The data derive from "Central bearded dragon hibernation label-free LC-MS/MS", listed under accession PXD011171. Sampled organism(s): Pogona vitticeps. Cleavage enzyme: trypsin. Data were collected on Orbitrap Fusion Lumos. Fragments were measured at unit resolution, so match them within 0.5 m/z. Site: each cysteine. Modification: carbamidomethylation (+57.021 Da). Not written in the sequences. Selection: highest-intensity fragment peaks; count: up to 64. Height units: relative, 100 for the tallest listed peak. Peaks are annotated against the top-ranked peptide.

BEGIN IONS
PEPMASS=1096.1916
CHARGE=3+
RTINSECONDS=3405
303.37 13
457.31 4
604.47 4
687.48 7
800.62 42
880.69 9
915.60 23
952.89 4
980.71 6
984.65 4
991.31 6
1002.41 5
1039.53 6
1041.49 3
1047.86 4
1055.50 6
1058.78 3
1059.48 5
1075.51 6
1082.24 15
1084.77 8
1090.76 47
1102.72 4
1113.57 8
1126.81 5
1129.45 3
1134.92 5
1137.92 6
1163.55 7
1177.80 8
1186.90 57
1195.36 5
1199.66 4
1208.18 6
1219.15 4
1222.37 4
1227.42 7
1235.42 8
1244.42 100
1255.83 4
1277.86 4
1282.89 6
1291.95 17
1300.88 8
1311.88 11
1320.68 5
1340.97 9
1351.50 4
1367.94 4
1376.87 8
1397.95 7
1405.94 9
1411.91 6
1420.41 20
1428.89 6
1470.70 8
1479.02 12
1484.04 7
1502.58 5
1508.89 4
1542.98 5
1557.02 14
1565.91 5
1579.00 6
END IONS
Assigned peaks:
- y2, 303.37
- y6, 687.48
- y7, 800.62
- y8, 915.60
- y20 2+, 1134.92
- y23 2+, 1320.68
- y26 2+, 1502.58
- b18 2+, 991.31
- b20 2+, 1129.45
- b21 2+, 1186.90
- b22 2+, 1244.42
- b23 2+, 1300.88
- b28 2+, 1557.02
- y23-H2O 2+, 1311.88
- b22-H2O 2+, 1235.42
- b23-H2O 2+, 1291.95
Sequences that fit:
1) IGIFSENEEVTGRAYTGREFDDLPSAEQR, probability 99%
Modifications: none
Chemical formula: C141H216N40O51
Calculated mass: 3285.5538 Da
Explained intensity: 49%
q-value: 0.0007
Species: Pogona vitticeps
Observed mass: 3285.553 Da
Order not fixed by the main ion series: I1-I3, F4-E6, N7-E9, V10-R18, E19-F20, P24-E27